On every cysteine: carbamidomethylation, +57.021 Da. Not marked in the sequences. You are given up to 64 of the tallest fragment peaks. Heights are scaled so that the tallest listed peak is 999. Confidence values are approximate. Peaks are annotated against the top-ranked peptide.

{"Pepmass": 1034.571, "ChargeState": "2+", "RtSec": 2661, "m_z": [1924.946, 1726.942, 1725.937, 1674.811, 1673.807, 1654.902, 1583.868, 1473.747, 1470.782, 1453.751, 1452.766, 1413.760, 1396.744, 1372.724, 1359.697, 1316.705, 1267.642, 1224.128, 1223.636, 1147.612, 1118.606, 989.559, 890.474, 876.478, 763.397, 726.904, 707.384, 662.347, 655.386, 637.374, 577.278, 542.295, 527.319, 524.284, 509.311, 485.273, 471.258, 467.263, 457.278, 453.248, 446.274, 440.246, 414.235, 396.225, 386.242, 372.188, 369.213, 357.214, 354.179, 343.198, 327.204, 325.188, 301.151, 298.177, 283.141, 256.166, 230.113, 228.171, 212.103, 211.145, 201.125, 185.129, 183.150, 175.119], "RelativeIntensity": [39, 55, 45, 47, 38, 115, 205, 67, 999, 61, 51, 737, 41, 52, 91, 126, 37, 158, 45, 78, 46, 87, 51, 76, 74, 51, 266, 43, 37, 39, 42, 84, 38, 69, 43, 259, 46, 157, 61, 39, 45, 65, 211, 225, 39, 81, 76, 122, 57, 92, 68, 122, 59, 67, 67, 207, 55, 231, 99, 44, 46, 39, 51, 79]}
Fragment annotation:
y1 +R 175.119
y4 +VTA 446.274
y6 +SE 662.347
y7 +T 763.397
y8 +L 876.478
y9 +L 989.559
y10 +E 1118.606
y12 +PT 1316.705
y13 +P 1413.760
y13(2+) 707.384
y14 +G 1470.782
y15 +I 1583.868
y16 +A 1654.902
y17 +A 1725.937
b3 +ASA 230.113
b4 +L 343.198
b5 +A 414.235
b6 +A 485.273
y13-NH3 1396.744
y14-H2O 1452.766
y14-NH3 1453.751
b3-H2O 212.103
b4-H2O 325.188
b5-H2O 396.225
b6-H2O 467.263
a5 386.242
a6 457.278
internal AL 185.129
internal VT 201.125
internal ALA 256.166
internal ALAA 327.204
y17+i 1726.942
Shortlist:
* ASALAAIGPPTELLTSEVTAR (prob. 0.99)
Modified residues: none | Molecular formula: C90H154N24O31 | Calculated monoisotopic mass: 2067.1212 Da | Explained intensity: 70% | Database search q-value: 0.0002

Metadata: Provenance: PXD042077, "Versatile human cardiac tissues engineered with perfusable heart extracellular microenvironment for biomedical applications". The specimen is from Sus scrofa domesticus. Decellularized porcine heart extracellular matrix (HEM) hydrogel, used as a scaffold for engineered human cardiac tissues, was profiled by bottom-up proteomics. The design tests reproducibility across production batches from one donor (A#1–A#3) and across different donor hearts (A, B, C). Sample conditions: material: decellularized heart extracellular matrix hydrogel. The peptides result from digestion with trypsin. Run on Q Exactive HF, fragmented with HCD.